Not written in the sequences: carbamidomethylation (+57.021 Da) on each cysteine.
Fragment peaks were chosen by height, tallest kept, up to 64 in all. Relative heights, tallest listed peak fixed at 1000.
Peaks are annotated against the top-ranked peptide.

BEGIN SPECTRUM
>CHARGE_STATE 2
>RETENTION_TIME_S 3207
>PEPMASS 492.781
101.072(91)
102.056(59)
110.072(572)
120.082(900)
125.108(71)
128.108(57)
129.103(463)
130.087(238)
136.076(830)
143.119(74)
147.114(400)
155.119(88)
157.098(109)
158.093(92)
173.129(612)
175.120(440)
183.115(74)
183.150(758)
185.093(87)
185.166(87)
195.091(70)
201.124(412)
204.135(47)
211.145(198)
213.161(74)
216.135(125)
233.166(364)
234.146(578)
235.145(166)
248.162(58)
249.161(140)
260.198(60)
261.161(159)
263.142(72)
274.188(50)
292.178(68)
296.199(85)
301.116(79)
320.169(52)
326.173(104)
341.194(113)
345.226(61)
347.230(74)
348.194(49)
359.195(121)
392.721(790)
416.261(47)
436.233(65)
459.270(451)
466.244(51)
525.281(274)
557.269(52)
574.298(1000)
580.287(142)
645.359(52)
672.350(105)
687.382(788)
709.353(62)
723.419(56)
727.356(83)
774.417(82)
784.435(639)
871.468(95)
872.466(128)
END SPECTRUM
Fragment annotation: 175.120 -> y1 +R, 274.188 -> y2 +V, 345.226 -> y3 +A, 459.270 -> y4 +N, 574.298 -> y5 +D, 687.382 -> y6 +L, 784.435 -> y7 +P, 392.721 -> y7^2, 871.468 -> y8 +S, 436.233 -> y8^2, 201.124 -> b2 +LS, 158.093 -> y1-NH3, 557.269 -> y5-NH3, 183.115 -> b2-H2O, 173.129 -> a2, 301.116 -> int. DNA, 326.173 -> int. PLD
Match: LSPLDNAVR
Assignment confidence: 99%
Calculated monoisotopic mass: 983.5400 Da | Intensity explained: 40% | Backbone bonds with an ion: 8 of 8 | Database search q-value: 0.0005 | Protein: Dck1p (DCK1, A0A1D8PH11) | Residues: 1663-1671 | Taxon: Candida albicans

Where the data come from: Sample from Candida albicans. The sample: material: isolated mitochondria; extract: FASP trypsin digest. Proteolysis was carried out with trypsin. Instrument = LTQ Orbitrap Elite; fragmentation = HCD.